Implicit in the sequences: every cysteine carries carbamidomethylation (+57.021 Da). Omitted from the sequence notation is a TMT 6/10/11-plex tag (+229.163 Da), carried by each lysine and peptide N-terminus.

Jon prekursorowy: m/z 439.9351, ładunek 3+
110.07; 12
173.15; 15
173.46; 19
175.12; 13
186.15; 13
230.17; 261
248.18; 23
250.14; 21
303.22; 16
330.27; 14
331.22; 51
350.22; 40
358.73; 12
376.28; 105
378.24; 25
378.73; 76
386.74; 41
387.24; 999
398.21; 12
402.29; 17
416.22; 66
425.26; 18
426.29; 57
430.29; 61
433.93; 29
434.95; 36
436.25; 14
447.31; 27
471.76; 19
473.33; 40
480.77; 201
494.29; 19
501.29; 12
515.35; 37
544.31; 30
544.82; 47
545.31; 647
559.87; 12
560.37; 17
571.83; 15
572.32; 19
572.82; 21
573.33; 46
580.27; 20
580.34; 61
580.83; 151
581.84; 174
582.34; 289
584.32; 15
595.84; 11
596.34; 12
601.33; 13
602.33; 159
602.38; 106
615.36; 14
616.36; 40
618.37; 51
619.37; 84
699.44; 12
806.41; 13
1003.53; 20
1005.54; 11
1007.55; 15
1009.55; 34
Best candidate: TVDGPSRK
Chance of being right: 99%
Elemental formula: C51[13C]8H102N14[15N]2O17; Calculated monoisotopic mass: 1316.7818 Da; Share of listed intensity explained: 60%; Bonds covered: 5 of 7; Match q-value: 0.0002; Protein: Glyceraldehyde-3-phosphate dehydrogenase, testis-specific (GAPDHS, O14556); Observed mass: 1316.783 Da
Peak labels: whole tag = 230.17, a1 = 303.22, b1 = 331.22, y4-NH3++ = 350.22, y4++ = 358.73, y1 = 376.28, y5-H2O++ = 378.24, y5-NH3++ = 378.73, y5++ = 387.24, int(GPSR) = 398.21, a2 = 402.29, b2 = 430.29, precursor-H2O+++ = 433.93, y6-NH3++ = 436.25, b7++ = 471.76, y7++ = 494.29, y2-NH3 = 515.35, b3 = 545.31, b4-H2O = 584.32, b4 = 602.33, y3-NH3 = 602.38, y4-NH3 = 699.44

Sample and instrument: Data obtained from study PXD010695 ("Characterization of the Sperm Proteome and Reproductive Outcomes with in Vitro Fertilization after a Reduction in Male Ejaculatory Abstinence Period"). The sample analysed here came from Homo sapiens. Sample conditions: material: sperm from semen; clinical group: normal. Protease for the digest: trypsin. Instrument: Orbitrap Fusion, HCD.